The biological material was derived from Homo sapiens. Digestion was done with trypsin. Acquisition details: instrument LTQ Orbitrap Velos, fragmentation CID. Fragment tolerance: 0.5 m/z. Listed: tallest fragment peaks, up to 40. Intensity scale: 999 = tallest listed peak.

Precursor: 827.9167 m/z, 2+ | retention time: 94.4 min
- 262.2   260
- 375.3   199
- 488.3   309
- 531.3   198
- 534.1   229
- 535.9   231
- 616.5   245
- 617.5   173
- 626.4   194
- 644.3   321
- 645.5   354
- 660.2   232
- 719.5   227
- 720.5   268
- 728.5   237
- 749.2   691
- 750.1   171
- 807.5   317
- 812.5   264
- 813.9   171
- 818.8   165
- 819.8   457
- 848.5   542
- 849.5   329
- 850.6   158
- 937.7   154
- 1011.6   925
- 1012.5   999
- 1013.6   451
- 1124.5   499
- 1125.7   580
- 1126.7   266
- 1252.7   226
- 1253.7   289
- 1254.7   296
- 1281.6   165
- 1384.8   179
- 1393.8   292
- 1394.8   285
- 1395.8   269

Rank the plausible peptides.
VTAMQLYECQLIDK
ID confidence: 0.99

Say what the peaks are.
* 262.2 = y2
* 375.3 = y3
* 488.3 = y4
* 616.5 = y5
* 719.5 = y6
* 848.5 = y7
* 1011.6 = y8
* 1124.5 = y9
* 1252.7 = y10
* 531.3 = b5
* 644.3 = b6
* 807.5 = b7
* 1393.8 = b12
* 626.4 = b6-H2O
* 818.8 = prec-H2O^2
* 819.8 = prec-NH3^2
* 849.5 = y7 iso1
* 1394.8 = b12 iso1

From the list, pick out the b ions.
b5, b6, b7 and b12.